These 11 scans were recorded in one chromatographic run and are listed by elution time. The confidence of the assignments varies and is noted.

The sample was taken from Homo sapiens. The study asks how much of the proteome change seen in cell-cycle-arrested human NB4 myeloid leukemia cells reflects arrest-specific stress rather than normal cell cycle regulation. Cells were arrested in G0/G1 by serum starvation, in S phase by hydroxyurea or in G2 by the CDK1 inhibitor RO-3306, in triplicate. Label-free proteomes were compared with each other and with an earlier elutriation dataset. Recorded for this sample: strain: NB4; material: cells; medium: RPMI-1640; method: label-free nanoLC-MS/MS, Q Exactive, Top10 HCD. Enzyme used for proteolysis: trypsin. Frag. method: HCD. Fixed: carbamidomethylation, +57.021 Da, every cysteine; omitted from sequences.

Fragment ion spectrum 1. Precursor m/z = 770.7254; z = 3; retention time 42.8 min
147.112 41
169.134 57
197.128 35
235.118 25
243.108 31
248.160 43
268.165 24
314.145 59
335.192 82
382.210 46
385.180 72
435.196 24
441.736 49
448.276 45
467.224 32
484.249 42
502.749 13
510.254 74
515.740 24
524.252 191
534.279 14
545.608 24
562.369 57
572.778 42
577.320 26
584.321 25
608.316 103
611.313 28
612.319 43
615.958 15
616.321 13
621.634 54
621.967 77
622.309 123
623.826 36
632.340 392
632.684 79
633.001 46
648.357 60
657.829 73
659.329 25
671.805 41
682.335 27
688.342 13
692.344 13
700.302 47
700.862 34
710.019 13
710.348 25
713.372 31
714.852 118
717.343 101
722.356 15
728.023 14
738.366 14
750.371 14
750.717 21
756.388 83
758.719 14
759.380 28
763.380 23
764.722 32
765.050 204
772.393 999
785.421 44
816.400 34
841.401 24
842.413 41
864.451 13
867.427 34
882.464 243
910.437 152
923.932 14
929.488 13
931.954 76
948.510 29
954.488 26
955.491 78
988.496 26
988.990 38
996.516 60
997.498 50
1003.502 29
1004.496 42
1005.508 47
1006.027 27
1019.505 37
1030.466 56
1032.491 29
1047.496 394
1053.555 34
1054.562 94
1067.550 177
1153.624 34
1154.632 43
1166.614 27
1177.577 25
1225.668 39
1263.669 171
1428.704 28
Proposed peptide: (carb)-EQDQRPLHPVANPHAEISTK (confidence 99%)
Monoisotopic mass: 2309.1513 Da | Intensity explained: 53% | Neutral mass: 2309.154 Da
Peak assignments: 147.112: y1, 169.134: PV-28 internal, 197.128: PV internal, 235.118: HP internal, 248.160: y2, 268.165: PVA internal, 335.192: y3, 382.210: PVAN internal, 435.196: PHAE internal, 441.736: y8^2, 448.276: y4, 515.740: b8-17^2, 524.252: b8^2, 534.279: y10^2, 572.778: b9^2, 577.320: y5, 616.321: PVANPH internal, 622.309: b10^2, 623.826: y12-17^2, 632.340: y12^2, 648.357: y6, 657.829: b11^2, 700.302: b5, 700.862: y13^2, 713.372: y19^3, 714.852: b12^2, 763.380: b13^2, 764.722: parent-18^3, 765.050: parent-17^3, 785.421: y7, 864.451: y8-18, 867.427: b15^2, 882.464: y8, 910.437: b7, 931.954: b16^2, 988.496: b17^2, 988.990: b17^2+i, 996.516: y9, 1019.505: a8, 1030.466: b8-17, 1047.496: b8, 1067.550: y10, 1166.614: y11, 1263.669: y12, 1428.704: b12

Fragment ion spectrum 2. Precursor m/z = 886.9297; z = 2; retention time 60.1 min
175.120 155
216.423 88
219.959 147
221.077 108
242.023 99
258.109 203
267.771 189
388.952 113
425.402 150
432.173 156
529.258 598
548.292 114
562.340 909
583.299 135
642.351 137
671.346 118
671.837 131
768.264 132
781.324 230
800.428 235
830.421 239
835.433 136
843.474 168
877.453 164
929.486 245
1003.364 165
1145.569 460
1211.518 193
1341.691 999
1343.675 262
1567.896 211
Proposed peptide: SSQQ(deam)PVSEVSTIPCPR (confidence 45%); alternatively SSQ(deam)QPVSEVSTIPCPR (confidence 45%)
Neutral mass: 1771.845 Da
Peak assignments (best match): 175.120: y1, 258.109: QQ(deam) internal, 432.173: b4, 529.258: y4, 642.351: y5, 671.346: y12^2, 830.421: y7, 929.486: y8, 1145.569: y10, 1341.691: y12

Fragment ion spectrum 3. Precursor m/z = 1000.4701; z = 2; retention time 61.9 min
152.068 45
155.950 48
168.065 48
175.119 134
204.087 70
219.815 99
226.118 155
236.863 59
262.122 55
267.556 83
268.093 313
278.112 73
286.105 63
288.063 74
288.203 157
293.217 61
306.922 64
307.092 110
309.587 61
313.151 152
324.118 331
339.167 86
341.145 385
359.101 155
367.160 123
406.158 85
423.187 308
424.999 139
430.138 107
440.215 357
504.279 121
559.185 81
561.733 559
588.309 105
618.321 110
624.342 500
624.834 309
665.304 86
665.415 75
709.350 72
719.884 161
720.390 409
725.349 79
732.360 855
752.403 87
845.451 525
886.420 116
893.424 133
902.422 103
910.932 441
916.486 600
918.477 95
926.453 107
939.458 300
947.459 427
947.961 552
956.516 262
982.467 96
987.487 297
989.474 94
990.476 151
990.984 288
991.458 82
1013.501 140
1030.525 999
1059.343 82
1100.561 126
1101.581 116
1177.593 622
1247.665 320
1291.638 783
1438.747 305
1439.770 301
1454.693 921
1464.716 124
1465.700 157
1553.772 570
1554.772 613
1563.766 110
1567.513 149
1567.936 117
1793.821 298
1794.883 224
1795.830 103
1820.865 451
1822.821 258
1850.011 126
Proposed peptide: (ac)-M(ox)QEVYNFNAINNSEIR (confidence 90%)
Monoisotopic mass: 1998.9105 Da | Intensity explained: 36% | Neutral mass: 1998.926 Da
Peak assignments: 175.119: y1, 288.203: y2, 504.279: y4, 618.321: y5, 732.360: y6, 845.451: y7, 916.486: y8, 991.458: parent-18^2, 1013.501: y9-17, 1030.525: y9, 1177.593: y10, 1291.638: y11, 1454.693: y12, 1553.772: y13, 1554.772: y13+i

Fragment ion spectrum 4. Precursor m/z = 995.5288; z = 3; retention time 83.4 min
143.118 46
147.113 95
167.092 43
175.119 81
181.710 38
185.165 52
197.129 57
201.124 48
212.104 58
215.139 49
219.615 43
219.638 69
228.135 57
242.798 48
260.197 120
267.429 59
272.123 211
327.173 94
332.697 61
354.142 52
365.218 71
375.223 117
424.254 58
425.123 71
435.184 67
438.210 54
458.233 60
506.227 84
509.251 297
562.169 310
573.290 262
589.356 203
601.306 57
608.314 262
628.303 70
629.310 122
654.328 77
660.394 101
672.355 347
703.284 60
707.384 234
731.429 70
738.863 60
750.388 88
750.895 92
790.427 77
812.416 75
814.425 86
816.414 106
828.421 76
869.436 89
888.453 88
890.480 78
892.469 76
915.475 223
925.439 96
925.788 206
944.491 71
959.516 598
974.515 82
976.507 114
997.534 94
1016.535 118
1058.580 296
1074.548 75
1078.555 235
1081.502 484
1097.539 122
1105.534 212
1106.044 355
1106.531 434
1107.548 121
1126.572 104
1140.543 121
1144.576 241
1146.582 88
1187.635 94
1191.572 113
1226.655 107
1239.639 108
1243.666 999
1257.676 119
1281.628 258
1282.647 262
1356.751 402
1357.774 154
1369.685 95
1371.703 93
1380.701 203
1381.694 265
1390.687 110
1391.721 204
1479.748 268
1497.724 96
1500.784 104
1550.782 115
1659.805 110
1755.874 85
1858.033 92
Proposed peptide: KEESVVGSVTQLNQQIGQVNNAATLDLK as its M+1 isotope (confidence 90%)
Monoisotopic mass: 2982.5622 Da | Intensity explained: 36% | Neutral mass: 2983.565 Da (M+1 peak)
Peak assignments: 147.113: y1, 260.197: y2, 375.223: y3, 573.290: b5, 589.356: y5, 660.394: y6, 672.355: b6, 731.429: y7, 750.388: b14^2, 750.895: b14^2+i, 814.425: b15^2, 816.414: b8, 890.480: b17-18^2, 915.475: b9, 959.516: y9, 1016.535: b10, 1058.580: y10, 1126.572: b11-18, 1144.576: b11, 1226.655: y12-17, 1239.639: b12-18, 1243.666: y12, 1257.676: b12, 1356.751: y13, 1371.703: b13

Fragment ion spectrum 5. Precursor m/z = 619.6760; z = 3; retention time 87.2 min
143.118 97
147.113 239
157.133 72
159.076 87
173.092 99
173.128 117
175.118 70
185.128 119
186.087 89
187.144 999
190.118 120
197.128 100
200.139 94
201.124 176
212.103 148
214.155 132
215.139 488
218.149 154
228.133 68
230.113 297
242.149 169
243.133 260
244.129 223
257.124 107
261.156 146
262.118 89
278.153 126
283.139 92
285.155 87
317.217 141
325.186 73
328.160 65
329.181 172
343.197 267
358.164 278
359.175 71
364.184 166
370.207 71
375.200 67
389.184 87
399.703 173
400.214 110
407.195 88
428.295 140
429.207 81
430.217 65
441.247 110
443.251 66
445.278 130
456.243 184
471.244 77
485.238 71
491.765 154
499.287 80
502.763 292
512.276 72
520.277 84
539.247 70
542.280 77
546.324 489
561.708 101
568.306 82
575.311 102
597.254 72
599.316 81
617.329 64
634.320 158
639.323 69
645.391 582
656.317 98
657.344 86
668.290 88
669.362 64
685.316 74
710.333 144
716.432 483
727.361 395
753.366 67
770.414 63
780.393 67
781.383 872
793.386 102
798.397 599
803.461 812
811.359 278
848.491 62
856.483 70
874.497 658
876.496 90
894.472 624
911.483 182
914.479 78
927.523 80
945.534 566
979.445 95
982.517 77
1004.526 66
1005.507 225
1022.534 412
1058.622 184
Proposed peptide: LEDIANAALAASAVTQVAK as its M+1 isotope (confidence 90%)
Monoisotopic mass: 1855.0051 Da | Intensity explained: 51% | Neutral mass: 1856.006 Da (M+1 peak)
Peak assignments: 147.113: y1, 157.133: IA-28 internal, 159.076: AS internal, 185.128: IA internal, 186.087: AN internal, 200.139: y2-18, 201.124: y2-17, 212.103: TQ-18 internal, 215.139: a2, 218.149: y2, 228.133: QV internal, 230.113: TQ internal, 243.133: b2, 257.124: ANA internal, 317.217: y3, 328.160: ANAA internal, 329.181: VTQ internal, 343.197: LAAS internal, 358.164: b3, 370.207: IANA internal, 443.251: a4, 445.278: y4, 471.244: b4, 542.280: b5, 546.324: y5, 645.391: y6, 656.317: b6, 710.333: b7-17, 716.432: y7, 727.361: b7, 780.393: b8-18, 798.397: b8, 803.461: y8, 856.483: y9-18, 874.497: y9, 911.483: b9, 927.523: y10-18, 945.534: y10, 982.517: b10, 1058.622: y11

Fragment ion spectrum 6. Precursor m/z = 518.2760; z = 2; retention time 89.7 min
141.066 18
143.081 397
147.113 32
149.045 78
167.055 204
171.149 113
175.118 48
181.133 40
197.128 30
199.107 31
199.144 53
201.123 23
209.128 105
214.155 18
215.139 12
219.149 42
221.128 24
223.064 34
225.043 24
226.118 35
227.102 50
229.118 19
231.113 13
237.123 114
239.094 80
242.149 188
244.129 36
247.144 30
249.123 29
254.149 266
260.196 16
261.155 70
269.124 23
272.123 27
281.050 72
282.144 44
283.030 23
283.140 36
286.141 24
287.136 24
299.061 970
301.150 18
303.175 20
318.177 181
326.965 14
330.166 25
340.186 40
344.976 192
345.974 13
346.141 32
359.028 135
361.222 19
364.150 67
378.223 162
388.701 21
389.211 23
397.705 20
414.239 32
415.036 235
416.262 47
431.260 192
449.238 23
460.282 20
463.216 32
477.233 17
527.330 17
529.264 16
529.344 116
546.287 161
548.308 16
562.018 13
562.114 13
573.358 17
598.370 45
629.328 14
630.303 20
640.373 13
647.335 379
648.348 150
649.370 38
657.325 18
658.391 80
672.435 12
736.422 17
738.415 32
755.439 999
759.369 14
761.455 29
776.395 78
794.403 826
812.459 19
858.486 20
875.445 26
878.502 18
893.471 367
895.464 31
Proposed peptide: (carb)-VVFTDLGNK (confidence 99%)
Monoisotopic mass: 1034.5397 Da | Intensity explained: 37% | Neutral mass: 1034.537 Da
Peak assignments: 143.081: b1, 147.113: y1, 214.155: a2, 242.149: b2, 244.129: y2-17, 261.155: y2, 286.141: DLG internal, 301.150: y3-17, 318.177: y3, 330.166: TDL internal, 346.141: FTD-18 internal, 361.222: a3, 364.150: FTD internal, 388.701: y7-18^2, 397.705: y7^2, 431.260: y4, 463.216: VFTD internal, 477.233: FTDL internal, 529.264: y5-17, 546.287: y5, 629.328: y6-18, 630.303: y6-17, 647.335: y6, 776.395: y7-18, 794.403: y7, 893.471: y8

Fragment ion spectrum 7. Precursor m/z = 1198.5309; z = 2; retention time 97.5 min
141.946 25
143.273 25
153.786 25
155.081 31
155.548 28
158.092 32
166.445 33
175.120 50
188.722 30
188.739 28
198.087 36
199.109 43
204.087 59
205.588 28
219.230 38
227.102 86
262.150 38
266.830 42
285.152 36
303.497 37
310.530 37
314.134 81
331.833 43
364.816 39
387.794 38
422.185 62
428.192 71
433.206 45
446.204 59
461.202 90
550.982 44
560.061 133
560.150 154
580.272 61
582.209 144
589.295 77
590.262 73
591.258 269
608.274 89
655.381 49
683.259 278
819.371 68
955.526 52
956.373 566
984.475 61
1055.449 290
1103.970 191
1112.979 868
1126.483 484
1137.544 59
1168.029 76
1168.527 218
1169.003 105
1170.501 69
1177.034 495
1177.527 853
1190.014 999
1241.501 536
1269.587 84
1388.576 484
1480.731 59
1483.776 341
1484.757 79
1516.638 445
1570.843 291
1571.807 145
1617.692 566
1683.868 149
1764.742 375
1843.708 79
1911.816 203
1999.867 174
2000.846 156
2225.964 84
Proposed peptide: (carb)-KPESFFTQFDAVCLTCCSR (confidence 99%)
Monoisotopic mass: 2395.0395 Da | Intensity explained: 57% | Neutral mass: 2395.047 Da
Peak assignments: 158.092: y1-17, 175.120: y1, 199.109: PE-28 internal, 227.102: PE internal, 262.150: y2, 314.134: PES internal, 422.185: y3, 433.206: FDAV internal, 461.202: PESF internal, 582.209: y4, 608.274: PESFF internal, 683.259: y5, 956.373: y7, 1055.449: y8, 1103.970: y18-18^2, 1112.979: y18^2, 1126.483: y9, 1137.544: b9-18, 1190.014: parent-17^2, 1241.501: y10, 1388.576: y11, 1516.638: y12, 1617.692: y13, 1764.742: y14, 1911.816: y15

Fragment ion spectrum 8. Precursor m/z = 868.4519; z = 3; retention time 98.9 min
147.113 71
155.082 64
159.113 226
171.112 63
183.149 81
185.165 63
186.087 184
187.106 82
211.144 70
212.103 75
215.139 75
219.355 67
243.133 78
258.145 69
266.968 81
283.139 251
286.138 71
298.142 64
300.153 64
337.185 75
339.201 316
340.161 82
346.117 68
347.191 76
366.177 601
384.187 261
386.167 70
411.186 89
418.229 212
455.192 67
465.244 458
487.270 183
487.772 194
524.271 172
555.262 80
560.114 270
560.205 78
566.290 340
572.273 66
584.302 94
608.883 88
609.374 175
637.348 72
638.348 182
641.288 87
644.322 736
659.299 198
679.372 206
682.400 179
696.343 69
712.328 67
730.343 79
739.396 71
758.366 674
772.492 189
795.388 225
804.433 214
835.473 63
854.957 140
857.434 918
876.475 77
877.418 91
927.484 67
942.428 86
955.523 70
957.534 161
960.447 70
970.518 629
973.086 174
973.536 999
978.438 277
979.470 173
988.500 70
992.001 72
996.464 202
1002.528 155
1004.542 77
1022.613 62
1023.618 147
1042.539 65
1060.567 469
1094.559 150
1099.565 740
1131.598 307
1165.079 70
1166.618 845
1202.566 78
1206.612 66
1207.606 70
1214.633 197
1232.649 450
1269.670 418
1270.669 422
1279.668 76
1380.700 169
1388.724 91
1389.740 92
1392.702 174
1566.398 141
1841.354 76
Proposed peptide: SSGTASSVAFTPLQGLEIVNPQ(deam)AAEK (confidence 90%)
Monoisotopic mass: 2602.3126 Da | Intensity explained: 35% | Neutral mass: 2602.334 Da
Peak assignments: 147.113: y1, 258.145: y2-18, 298.142: PQ(deam)A internal, 300.153: GLE internal, 339.201: PLQ internal, 347.191: y3, 386.167: b5-18, 418.229: y4, 638.348: PLQGLE internal, 644.322: y6, 659.299: b8-18, 758.366: y7, 804.433: y15^2, 854.957: y16^2, 857.434: y8, 970.518: y9, 996.464: b11, 1004.542: y19-18^2, 1099.565: y10, 1269.670: y12, 1270.669: y12+i, 1380.700: y13-17

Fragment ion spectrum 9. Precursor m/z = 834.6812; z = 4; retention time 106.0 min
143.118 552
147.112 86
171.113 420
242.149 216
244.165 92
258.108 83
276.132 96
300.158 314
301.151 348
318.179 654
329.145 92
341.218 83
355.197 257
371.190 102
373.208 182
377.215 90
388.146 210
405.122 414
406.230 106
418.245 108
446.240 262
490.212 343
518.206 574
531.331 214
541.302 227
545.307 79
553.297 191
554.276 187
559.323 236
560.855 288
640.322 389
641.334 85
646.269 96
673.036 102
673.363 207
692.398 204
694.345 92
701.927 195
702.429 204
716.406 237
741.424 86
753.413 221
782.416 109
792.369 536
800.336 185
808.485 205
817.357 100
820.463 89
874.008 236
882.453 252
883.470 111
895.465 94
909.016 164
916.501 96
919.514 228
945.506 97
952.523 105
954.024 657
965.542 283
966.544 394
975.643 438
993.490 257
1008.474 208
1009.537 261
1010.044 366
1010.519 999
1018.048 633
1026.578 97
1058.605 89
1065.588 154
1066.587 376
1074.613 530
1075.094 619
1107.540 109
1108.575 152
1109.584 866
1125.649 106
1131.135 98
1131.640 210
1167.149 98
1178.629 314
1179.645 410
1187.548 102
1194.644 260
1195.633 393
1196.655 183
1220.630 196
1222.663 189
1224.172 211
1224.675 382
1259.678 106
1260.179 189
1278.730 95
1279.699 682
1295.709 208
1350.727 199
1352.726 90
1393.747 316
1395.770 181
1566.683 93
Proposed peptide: GIEACTNAADALLQCMNVALRPGHDLLLAVK as its M+1 isotope (confidence 80%); alternatively GIEACTNAADALLQ(deam)CMNVALRPGHDLLLAVK (confidence 10%)
Neutral mass: 3334.696 Da (M+1 peak)
Peak assignments (best match): 143.118: a2, 147.112: y1, 171.113: b2, 258.108: AAD internal, 300.158: b3, 329.145: AADA internal, 371.190: b4, 701.927: y13^2, 702.429: y13^2+i, 800.336: b8-17, 808.485: y15^2, 817.357: b8, 874.008: y16^2, 945.506: y17-17^2, 954.024: y17^2, 1009.537: y18-17^2, 1010.044: y18-17^2+i, 1018.048: y18^2, 1065.588: y19-18^2, 1074.613: y19^2, 1131.135: y20^2, 1131.640: y20^2+i, 1187.548: b12, 1224.172: y22^2, 1224.675: y22^2+i, 1259.678: y23^2, 1260.179: y23^2+i, 1393.747: y26-18^2

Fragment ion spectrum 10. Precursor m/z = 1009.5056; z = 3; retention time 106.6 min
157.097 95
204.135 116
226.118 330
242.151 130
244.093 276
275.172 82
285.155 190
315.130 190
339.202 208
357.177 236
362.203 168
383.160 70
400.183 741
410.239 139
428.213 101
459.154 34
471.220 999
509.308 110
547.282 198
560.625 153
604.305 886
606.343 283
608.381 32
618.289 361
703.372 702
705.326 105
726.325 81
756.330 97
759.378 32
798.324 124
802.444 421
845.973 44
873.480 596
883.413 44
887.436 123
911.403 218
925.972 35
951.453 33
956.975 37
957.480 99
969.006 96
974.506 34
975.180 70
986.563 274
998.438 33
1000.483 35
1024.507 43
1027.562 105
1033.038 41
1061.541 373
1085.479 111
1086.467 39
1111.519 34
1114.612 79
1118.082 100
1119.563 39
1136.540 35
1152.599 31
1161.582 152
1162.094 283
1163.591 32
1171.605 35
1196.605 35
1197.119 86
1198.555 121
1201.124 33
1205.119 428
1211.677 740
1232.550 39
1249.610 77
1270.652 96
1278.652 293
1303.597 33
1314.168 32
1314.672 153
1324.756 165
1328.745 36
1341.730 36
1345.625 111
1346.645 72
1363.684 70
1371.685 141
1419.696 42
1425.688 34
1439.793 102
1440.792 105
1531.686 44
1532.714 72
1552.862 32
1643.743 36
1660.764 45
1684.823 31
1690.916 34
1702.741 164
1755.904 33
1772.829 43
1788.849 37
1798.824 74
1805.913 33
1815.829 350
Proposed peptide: (carb)-LQDAFSSIGQSCHLDLPQIAVVGGQSAGK (confidence 99%)
Monoisotopic mass: 3025.4927 Da | Intensity explained: 76% | Neutral mass: 3025.495 Da
Peak assignments: 157.097: b1, 204.135: y2, 226.118: PQ internal, 242.151: QI internal, 244.093: QD internal, 275.172: y3, 285.155: b2, 315.130: QDA internal, 339.202: LPQ internal, 362.203: y4, 383.160: b3-17, 400.183: b3, 410.239: PQIA internal, 471.220: b4, 509.308: PQIAV internal, 547.282: y6, 604.305: y7, 606.343: y13^2, 608.381: PQIAVV internal, 618.289: b5, 703.372: y8, 705.326: b6, 802.444: y9, 873.480: y10, 887.436: b8-18, 957.480: y28^3, 969.006: y19^2, 986.563: y11, 1024.507: y20-17^2, 1033.038: y20^2, 1061.541: y21^2, 1114.612: y12, 1118.082: y22^2, 1152.599: y23-18^2, 1161.582: y23^2, 1196.605: y24-17^2, 1205.119: y24^2, 1211.677: y13, 1278.652: y25^2, 1314.168: y26^2, 1324.756: y14, 1371.685: y27^2, 1439.793: y15, 1440.792: y15+i, 1552.862: y16, 1702.741: b15, 1798.824: b16-17, 1815.829: b16

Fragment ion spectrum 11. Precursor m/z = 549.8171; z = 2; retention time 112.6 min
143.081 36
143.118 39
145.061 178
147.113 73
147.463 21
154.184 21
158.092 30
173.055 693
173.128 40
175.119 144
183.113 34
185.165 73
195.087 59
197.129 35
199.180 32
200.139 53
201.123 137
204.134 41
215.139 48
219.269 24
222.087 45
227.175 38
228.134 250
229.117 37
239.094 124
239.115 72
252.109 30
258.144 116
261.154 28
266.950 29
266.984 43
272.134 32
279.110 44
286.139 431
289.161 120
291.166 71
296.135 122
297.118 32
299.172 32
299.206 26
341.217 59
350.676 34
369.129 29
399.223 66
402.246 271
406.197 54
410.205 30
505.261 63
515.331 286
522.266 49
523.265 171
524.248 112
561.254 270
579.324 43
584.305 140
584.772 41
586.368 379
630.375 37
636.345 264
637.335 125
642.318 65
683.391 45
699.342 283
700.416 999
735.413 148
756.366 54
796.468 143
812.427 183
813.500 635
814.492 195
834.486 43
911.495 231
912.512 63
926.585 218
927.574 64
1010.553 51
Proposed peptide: (carb)-EILNAILNR (confidence 99%)
Monoisotopic mass: 1097.6193 Da | Intensity explained: 57% | Neutral mass: 1097.620 Da
Peak assignments: 145.061: a1, 158.092: y1-17, 173.055: b1, 175.119: y1, 199.180: IL-28 internal, 200.139: LN-28 internal, 227.175: IL internal, 228.134: LN internal, 258.144: a2, 272.134: y2-17, 286.139: b2, 289.161: y2, 299.172: LNA internal, 341.217: ILN internal, 399.223: b3, 402.246: y3, 515.331: y4, 584.305: b5, 586.368: y5, 683.391: y6-17, 700.416: y6, 796.468: y7-17, 813.500: y7, 926.585: y8